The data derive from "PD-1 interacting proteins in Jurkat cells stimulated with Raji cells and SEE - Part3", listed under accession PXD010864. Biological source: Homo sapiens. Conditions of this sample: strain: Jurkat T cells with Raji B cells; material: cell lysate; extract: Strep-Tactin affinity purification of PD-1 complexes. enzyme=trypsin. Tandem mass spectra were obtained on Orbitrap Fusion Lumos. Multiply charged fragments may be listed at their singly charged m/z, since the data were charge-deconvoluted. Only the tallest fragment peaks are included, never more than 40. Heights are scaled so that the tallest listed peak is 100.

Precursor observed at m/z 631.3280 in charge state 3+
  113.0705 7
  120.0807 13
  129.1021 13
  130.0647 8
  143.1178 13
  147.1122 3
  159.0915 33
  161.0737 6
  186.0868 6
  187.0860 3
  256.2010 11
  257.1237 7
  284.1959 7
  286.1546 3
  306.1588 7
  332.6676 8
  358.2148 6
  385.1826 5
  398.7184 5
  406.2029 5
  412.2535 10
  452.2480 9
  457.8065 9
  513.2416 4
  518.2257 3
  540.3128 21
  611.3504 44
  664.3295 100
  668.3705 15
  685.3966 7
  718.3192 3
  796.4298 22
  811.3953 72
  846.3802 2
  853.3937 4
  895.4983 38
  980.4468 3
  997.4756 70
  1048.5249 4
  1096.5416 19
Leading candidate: [Carbamidomethyl]-IIQQAGQVWFPDSAFK
Estimated confidence: leaning, 75%
Observed mass: 1890.962 Da
Peaks accounted for:
120.0807 → imm F
129.1021 → y1-H2O
143.1178 → a1
147.1122 → y1
159.0915 → imm W
186.0868 → internal GQ
256.2010 → a2
257.1237 → internal QQ
284.1959 → b2
286.1546 → internal VW
332.6676 → y6++
385.1826 → internal QQAG
406.2029 → y7++
412.2535 → b3
452.2480 → y4
518.2257 → internal PDSAF
540.3128 → b4
611.3504 → b5
664.3295 → y6
668.3705 → b6
796.4298 → b7
811.3953 → y7
895.4983 → b8
980.4468 → y8-NH3
997.4756 → y8
1096.5416 → y9